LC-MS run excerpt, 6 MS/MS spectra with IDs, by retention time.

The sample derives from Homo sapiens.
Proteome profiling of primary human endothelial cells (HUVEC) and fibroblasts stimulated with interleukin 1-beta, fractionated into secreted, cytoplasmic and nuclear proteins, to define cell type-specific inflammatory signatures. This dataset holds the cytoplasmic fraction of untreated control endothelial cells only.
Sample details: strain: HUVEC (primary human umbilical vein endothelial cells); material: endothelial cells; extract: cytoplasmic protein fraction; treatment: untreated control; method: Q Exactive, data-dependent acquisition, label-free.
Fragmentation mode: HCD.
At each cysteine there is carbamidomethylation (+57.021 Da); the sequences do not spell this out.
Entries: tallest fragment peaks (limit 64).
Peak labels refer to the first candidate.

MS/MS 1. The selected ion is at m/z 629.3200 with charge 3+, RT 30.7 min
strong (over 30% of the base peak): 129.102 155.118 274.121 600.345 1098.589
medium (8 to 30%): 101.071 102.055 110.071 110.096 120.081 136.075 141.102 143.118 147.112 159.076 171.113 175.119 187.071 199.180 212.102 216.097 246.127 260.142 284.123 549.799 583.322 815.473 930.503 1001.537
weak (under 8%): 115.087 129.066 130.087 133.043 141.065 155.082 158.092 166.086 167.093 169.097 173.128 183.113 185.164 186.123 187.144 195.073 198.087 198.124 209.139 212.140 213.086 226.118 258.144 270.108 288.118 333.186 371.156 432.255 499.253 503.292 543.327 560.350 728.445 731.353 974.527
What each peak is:
ion	m/z
y(5)	503.292
y(6) +P	600.345
y(7) +K	728.445
y(8) +S	815.473
y(9) +D	930.503
y(10) +A	1001.537
y(11) +P	1098.589
y(11)^2	549.799
b(2) +[Carbamyl]-VM	274.121
y(6)-NH3	583.322
a(1)	115.087
a(2)	246.127
internal GET-H2O	270.108
internal PAD	284.123
internal GET	288.118
internal PADS	371.156
internal PADSK	499.253
imm E	102.055
Proposed peptide: [Carbamyl]-VMLGETNPADSKPGTIRG (prob. 90%)
Chemical formula: C78H132N24O28S | Intensity explained: 35%

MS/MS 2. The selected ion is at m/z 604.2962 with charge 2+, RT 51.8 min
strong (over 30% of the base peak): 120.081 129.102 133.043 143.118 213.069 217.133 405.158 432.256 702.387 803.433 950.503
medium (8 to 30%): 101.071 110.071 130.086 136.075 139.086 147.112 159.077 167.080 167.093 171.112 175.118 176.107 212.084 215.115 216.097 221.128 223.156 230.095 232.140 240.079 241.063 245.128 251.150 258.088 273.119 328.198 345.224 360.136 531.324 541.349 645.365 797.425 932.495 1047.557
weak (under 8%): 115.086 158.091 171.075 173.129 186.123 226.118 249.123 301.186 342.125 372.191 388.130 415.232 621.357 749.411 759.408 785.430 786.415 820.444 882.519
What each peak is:
ion	m/z
y(2) +RG	232.140
y(3) +I	345.224
y(4) +S	432.256
y(5) +V	531.324
y(6) +N	645.365
y(7) +G	702.387
y(8) +T	803.433
y(9) +F	950.503
y(10) +P	1047.557
b(2) +CP	258.088
b(3) +F	405.158
y(2)-NH3	215.115
y(3)-NH3	328.198
y(4)-NH3	415.232
y(8)-H2O	785.430
y(8)-NH3	786.415
y(9)-H2O	932.495
b(2)-H2O	240.079
a(1)	133.043
a(2)	230.095
internal TG	159.077
internal PF-CO	217.133
internal FT-CO	221.128
internal PF	245.128
internal FT	249.123
internal TGN	273.119
imm F	120.081
Proposed peptide: CPFTGNVSIRG (prob. 99%)
Chemical formula: C51H82N16O16S | Intensity explained: 58% | Species: Homo sapiens

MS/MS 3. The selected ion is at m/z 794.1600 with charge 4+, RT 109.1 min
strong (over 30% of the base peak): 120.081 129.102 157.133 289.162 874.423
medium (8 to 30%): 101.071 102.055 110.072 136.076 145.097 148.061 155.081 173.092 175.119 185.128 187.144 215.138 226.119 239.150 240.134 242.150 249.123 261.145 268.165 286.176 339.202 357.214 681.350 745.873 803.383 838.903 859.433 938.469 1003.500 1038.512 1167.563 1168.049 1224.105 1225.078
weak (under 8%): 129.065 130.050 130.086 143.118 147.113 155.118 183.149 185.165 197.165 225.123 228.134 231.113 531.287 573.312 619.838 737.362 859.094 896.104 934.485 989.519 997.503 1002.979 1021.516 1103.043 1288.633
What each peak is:
ion	m/z
y(7)^3	268.165
y(18)^2	1003.500
y(21)^2 +EEA	1168.049
y(23)^2 +KL	1288.633
y(23)^3	859.433
b(2) +LA	185.128
b(3) +T	286.176
b(4) +A	357.214
b(4)-H2O	339.202
a(2)	157.133
imm Q	101.071
imm E	102.055
Proposed peptide: LATALQKLEEAEKAADESERGMKVIESRA (prob. 90%)
Chemical formula: C133H229N39O48S | Intensity explained: 20% | Species: Homo sapiens

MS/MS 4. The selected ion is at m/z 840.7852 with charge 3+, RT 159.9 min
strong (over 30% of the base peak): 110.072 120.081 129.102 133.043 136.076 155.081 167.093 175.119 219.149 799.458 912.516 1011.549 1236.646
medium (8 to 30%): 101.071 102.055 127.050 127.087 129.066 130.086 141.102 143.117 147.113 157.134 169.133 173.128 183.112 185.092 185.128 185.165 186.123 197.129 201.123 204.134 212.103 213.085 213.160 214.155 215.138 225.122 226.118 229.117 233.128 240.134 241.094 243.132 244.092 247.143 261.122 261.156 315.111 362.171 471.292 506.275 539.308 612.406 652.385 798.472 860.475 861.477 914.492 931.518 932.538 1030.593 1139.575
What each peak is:
ion	m/z
y(5)	539.308
y(6) +L	652.385
y(7) +F	799.458
y(8) +D	914.492
y(9) +P	1011.549
y(9)^2	506.275
y(11) +GA	1139.575
y(12) +P	1236.646
b(2) +KG	186.123
b(6)	612.406
b(8) +AD	798.472
b(9) +N	912.516
internal PGA	226.118
internal CPG	315.111
imm H	110.072
imm F	120.081
imm C(cam)	133.043
Proposed peptide: KGTVLLADNVICPGAPDFLAHVRG (prob. 90%)
Chemical formula: C112H182N32O32S | Intensity explained: 37% | Species: Homo sapiens

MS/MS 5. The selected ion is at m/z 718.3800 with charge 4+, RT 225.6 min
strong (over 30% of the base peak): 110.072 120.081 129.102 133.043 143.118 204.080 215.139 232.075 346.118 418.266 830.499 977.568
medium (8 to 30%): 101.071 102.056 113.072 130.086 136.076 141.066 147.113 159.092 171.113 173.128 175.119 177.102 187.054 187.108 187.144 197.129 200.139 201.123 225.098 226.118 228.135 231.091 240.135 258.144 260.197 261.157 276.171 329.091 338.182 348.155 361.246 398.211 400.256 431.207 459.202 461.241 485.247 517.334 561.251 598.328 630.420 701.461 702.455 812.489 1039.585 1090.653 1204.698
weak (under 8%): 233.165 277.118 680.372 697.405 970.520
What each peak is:
ion	m/z
y(1) +K	147.113
y(2) +L	260.197
y(3) +T	361.246
y(4) +G	418.266
y(5) +V	517.334
y(6) +L	630.420
y(7) +A	701.461
y(8) +E	830.499
y(9) +F	977.568
y(10) +L	1090.653
y(11) +N	1204.698
y(1)-H2O	129.102
y(1)-NH3	130.086
y(4)-H2O	400.256
y(4)-NH3^2	201.123
y(8)-H2O	812.489
internal VGT-H2O	240.135
internal VGT	258.144
internal CAN	346.118
internal FEA	348.155
internal CANL	459.202
internal LFEA	461.241
imm E	102.056
imm F	120.081
imm C(cam)	133.043
Proposed peptide: [Carbamyl]-SVKFGVLFRDDKCANLFEALVGTLK (prob. 90%)
Chemical formula: C130H208N34O37S | Intensity explained: 50% | Species: Homo sapiens

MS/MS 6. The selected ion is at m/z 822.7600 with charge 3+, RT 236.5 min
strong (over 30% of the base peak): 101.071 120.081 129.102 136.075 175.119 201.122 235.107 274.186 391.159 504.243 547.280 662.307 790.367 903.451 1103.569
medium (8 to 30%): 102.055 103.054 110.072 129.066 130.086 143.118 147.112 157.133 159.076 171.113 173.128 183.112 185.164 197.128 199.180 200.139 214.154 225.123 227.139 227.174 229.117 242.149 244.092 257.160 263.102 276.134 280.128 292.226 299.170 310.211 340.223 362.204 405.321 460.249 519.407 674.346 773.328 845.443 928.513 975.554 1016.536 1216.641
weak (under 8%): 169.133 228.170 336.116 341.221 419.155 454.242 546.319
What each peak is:
ion	m/z
y(1) +R	175.119
y(2) +V	274.186
y(4) +GE	460.249
y(5) +S	547.280
y(6) +D	662.307
y(7) +Q	790.367
y(8) +L	903.451
y(9) +L	1016.536
y(10) +S	1103.569
y(11) +L	1216.641
b(2) +DF	263.102
b(3) +Q	391.159
b(4) +L	504.243
b(6) +IG	674.346
y(2)-NH3	257.160
y(7)-NH3	773.328
a(2)	235.107
internal IG-CO	143.118
internal IG	171.113
internal LS-CO	173.128
internal LS-H2O	183.112
internal LI-CO	199.180
internal LS	201.122
internal QL-CO	214.154
internal LI	227.174
internal EV	229.117
internal QL	242.149
internal QD	244.092
internal FQ	276.134
internal GIQ	299.170
internal DGY	336.116
imm Q	101.071
imm E	102.055
imm F	120.081
imm Y	136.075
Proposed peptide: DFQLIGIQDGYLSLLQDSGEVR (prob. 99%)
Chemical formula: C109H172N28O37 | Intensity explained: 72% | Species: Homo sapiens